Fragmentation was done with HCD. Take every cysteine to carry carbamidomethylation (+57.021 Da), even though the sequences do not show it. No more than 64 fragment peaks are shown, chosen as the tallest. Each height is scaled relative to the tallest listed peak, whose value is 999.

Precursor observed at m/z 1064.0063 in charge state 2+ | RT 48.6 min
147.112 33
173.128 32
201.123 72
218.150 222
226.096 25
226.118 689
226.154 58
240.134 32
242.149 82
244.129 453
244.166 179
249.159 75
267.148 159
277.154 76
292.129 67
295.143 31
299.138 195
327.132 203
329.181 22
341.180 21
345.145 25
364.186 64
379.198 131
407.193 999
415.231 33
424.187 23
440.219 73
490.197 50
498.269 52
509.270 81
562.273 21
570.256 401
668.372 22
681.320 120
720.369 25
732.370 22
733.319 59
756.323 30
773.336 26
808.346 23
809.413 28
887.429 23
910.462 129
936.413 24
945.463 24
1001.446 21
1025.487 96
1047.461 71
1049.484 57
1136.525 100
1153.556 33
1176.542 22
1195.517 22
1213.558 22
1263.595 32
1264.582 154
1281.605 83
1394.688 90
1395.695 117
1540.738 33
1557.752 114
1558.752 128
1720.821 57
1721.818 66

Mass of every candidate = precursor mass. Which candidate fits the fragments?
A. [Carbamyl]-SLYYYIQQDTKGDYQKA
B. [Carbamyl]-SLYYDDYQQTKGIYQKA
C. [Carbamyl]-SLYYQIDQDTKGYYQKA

A, sequence [Carbamyl]-SLYYYIQQDTKGDYQKA. b and y ions matched: 15 for A, 7 for B and 7 for C.

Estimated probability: 0.99
Fragment assignments: y2 (218.15), y4 (509.27), y6 (681.32), y7 (809.41), y8 (910.46), y9 (1025.49), y10 (1153.56), y11 (1281.61), y12 (1394.69), y13 (1557.75), y14 (1720.82), b2 (244.13), b3 (407.19), b4 (570.26), b5 (733.32), y2-17 (201.12), y3-17 (329.18), y10-17 (1136.53), y11-18 (1263.60), y11-17 (1264.58), y13-17 (1540.74), b2-18 (226.12), a3 (379.20), IQ internal (242.15), LY-28 internal (249.16), LY internal (277.15), YQ internal (292.13), YY-28 internal (299.14), YY internal (327.13), LYY internal (440.22), YYY internal (490.20), y12 13C (1395.70), y13 13C (1558.75), y14 13C (1721.82)